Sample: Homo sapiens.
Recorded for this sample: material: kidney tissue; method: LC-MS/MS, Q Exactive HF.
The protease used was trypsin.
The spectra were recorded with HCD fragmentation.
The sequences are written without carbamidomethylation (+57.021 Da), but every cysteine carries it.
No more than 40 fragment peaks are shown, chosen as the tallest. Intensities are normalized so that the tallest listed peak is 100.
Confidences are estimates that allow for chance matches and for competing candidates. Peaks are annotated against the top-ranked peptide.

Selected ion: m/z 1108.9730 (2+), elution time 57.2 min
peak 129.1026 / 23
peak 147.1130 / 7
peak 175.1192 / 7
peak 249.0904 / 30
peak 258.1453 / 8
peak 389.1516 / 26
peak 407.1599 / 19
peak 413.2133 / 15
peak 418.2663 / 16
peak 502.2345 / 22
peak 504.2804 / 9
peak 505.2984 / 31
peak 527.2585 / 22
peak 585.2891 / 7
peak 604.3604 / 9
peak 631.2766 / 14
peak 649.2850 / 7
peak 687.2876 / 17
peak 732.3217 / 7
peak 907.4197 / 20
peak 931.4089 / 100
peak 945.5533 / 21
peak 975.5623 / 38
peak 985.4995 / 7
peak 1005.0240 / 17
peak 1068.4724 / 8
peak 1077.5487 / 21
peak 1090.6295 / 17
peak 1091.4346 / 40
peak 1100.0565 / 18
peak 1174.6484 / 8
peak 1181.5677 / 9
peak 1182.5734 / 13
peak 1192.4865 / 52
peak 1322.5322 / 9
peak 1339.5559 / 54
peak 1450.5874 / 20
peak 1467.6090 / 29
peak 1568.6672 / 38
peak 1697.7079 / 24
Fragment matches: y1-H2O (129.1026) | y1 (147.1130) | b2 (249.0904) | y2-H2O (258.1453) | b4-H2O (389.1516) | b4 (407.1599) | y3 (413.2133) | b5-H2O (502.2345) | y4 (527.2585) | b6-CH4SO (585.2891) | b6-H2O (631.2766) | b6 (649.2850) | y5 (687.2876) | b7-H2O (732.3217) | y7 (931.4089) | y8 (1091.4346) | y9 (1192.4865) | y10-NH3 (1322.5322) | y10 (1339.5559) | y11-NH3 (1450.5874) | y11 (1467.6090) | y12 (1568.6672) | y13 (1697.7079)
Top candidate: M[+15.9949]TGTLETQFTCPFCNHEK, near certain, 99%
Modified residues: oxidation on M1 | Monoisotopic mass: 2215.9337 Da | Matched intensity: 68% | Bonds covered: 13 of 17 | Precursor neutral mass: 2215.931 Da